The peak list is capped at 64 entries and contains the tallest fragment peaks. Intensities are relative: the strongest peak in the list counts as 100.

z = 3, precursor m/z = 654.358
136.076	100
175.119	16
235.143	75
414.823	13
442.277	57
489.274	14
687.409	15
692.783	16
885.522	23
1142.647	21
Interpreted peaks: y1 +R 175.119; y5 489.274; y7 +VV 687.409; y9 +PT 885.522; y12 +ASV 1142.647; imm Y 136.076
Candidate peptides: {"IRDRYDASVPTVVGAVSR": 0.90}
Monoisotopic mass: 1960.0490 Da

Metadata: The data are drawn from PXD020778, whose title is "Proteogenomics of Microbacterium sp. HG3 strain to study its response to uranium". Source organism: Microbacterium sp. Conditions of this sample: strain: HG3. enzyme=trypsin. The instrument used was Q Exactive HF.